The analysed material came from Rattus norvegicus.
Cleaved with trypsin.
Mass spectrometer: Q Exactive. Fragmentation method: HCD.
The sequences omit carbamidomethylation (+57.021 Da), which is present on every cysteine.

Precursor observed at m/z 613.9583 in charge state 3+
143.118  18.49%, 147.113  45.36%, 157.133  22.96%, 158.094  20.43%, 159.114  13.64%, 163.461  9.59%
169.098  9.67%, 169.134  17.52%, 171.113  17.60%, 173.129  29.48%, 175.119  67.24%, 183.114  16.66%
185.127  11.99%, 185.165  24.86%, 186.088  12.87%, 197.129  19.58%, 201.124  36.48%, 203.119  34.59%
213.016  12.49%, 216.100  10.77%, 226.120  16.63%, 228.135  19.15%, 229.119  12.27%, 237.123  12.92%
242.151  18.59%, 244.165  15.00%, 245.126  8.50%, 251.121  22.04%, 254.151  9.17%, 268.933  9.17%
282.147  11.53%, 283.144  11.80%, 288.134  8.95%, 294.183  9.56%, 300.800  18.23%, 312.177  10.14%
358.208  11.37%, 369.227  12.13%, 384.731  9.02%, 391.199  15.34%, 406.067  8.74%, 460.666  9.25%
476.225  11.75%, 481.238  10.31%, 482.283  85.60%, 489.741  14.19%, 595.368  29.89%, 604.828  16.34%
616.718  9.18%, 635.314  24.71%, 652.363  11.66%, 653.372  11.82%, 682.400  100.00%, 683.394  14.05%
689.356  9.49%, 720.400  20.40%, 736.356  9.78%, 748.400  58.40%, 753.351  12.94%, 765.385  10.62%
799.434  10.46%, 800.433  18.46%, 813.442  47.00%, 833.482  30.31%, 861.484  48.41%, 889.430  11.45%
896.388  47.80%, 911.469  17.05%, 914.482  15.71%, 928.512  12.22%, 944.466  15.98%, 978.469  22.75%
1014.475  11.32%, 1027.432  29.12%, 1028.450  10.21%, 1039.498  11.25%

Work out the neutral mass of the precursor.
1838.853 Da; that is (m/z − 1.00728) times 3.

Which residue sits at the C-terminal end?
The residue is arginine (R).

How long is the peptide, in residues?
The peptide is 15 residues long.

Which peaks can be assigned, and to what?
158.09: y1-NH3, 175.12: y1, 312.18: y2, 482.28: y4, 595.37: y5, 682.40: y6, 813.44: y7, 896.39: b7, 1027.43: b8

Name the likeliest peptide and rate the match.
KYDLM(ox)NDMMSLGIHR
Probability: 0.98

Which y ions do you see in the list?
y1, y2, y4, y5, y6 and y7.